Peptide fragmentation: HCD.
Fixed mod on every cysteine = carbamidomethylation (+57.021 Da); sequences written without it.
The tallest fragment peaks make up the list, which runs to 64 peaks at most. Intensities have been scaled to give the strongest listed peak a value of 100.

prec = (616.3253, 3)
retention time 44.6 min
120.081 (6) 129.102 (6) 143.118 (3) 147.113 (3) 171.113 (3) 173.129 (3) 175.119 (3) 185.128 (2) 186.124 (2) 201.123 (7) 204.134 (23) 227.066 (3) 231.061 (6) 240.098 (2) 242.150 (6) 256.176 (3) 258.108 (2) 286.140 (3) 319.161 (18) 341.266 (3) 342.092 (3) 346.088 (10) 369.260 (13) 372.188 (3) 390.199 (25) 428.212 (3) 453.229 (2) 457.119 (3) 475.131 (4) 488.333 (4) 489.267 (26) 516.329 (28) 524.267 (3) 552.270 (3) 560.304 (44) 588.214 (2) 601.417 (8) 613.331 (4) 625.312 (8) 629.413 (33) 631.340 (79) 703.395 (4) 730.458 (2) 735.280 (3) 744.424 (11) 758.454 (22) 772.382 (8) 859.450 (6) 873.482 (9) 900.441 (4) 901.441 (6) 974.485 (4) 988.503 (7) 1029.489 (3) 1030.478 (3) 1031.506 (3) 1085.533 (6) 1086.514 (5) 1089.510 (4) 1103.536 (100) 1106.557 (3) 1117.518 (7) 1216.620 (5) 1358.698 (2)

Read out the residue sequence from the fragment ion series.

Precursor m/z 616.3253 at 3+ works out to 1845.954 Da neutral mass.

Reading the y ions from the C-terminus, with water plus a proton (19.018) as the start:
y1 147.113: +128.095 = K
y2 204.134: +57.021 = G
y3 319.161: +115.027 = D
y4 390.199: +71.038 = A
y5 489.267: +99.068 = V
y6 560.304: +71.037 = A
y7 631.340: +71.036 = A
y8 744.424: +113.084 = L/I
y9 859.450: +115.026 = D
y10 974.485: +115.035 = D
y11 1089.510: +115.025 = D
Gap between the last y ion and the whole peptide (MH+): 757.45 = an unassigned stretch

Stepping through the b ions from the N-terminus, beginning from a proton (1.007):
b2 256.176: +255.169 = a gap, perhaps R + V
b3 369.260: +113.084 = L/I
b4 516.329: +147.069 = F
b5 629.413: +113.084 = L/I
b6 758.454: +129.041 = E
b7 873.482: +115.028 = D
b8 988.503: +115.021 = D
b9 1103.536: +115.033 = D
b10 1216.620: +113.084 = L/I
b12 1358.698: +142.078 = maybe A + A

The steps fix [255.169]LFLEDDDLAAVADGK, where a mass stands for residues that they leave open. Read L as L or I.

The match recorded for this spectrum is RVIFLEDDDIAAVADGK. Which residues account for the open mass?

- RV: calculated 255.170, observed 255.169
The whole peptide comes to 1845.947 Da, against 1845.954 measured.

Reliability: near certain
Peak labels:
1103.536 b9+
631.340 y7+
560.304 y6+
629.413 b5+
516.329 b4+
489.267 y5+
390.199 y4+
204.134 y2+
758.454 b6+
319.161 y3+
369.260 b3+
744.424 y8+
346.088 internal-DDD
873.482 b7+
601.417 a5+
988.503 b8+
231.061 internal-DD
1085.533 b9-H2O+
120.081 b2-NH3++
129.102 y1-H2O+
859.450 y9+
242.150 internal-AAV
1216.620 b10+
1086.514 b9-NH3+
613.331 y7-H2O+
475.131 internal-EDDD
974.485 y10+
488.333 a4+
1089.510 y11+
552.270 b9++
147.113 y1+
341.266 a3+
171.113 internal-AV
143.118 internal-AV-CO
372.188 y4-H2O+
256.176 b2+
286.140 internal-VAD
185.128 internal-IA
186.124 y2-H2O+
1358.698 b12+
730.458 a6+